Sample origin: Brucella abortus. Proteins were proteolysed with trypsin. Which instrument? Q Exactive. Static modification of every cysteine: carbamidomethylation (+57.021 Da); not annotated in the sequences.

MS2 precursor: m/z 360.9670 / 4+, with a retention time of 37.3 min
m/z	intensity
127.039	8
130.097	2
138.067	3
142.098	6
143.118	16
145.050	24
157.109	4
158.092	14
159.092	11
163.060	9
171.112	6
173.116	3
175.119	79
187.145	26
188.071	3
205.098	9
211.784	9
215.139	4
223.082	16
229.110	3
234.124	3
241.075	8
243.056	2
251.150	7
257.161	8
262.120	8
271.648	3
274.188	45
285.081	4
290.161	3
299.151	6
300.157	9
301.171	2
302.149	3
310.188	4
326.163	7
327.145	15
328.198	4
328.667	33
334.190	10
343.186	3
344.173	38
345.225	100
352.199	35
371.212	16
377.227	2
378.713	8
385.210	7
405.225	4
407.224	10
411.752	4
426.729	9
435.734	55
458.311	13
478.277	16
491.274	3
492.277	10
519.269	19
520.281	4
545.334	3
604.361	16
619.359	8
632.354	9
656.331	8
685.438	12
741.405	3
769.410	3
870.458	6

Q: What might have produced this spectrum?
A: TLHPAVHGGLLAVR (very high)

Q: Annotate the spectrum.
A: 345.23 is y3 | 175.12 is y1 | 435.73 is b9 2+ | 274.19 is y2 | 352.20 is b3 | 187.15 is a2 | 519.27 is internal-PAVHGG | 143.12 is internal-AV-CO | 158.09 is y1-NH3 | 458.31 is y4 | 685.44 is y7 | 407.22 is b8 2+ | 334.19 is b3-H2O | 492.28 is b10 2+ | 426.73 is b9-H2O 2+ | 619.36 is b6 | 378.71 is b7 2+ | 257.16 is y2-NH3 | 251.15 is internal-LH | 870.46 is b9 | 171.11 is internal-AV | 215.14 is b2 | 411.75 is y8 2+ | 157.11 is y1-H2O | 405.23 is internal-HPAV | 328.20 is y3-NH3 | 545.33 is y11 2+ | 173.12 is y3 2+

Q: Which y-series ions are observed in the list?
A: y1, y2, y3, y4, y7, y8 and y11.

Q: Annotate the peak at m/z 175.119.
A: That peak, m/z 175.119, is y1: the last residue (R), charge 1+.

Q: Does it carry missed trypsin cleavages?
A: No missed sites.

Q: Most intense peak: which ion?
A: m/z 345.225 is due to y3, that is, the last 3 residues (AVR), charge 1+.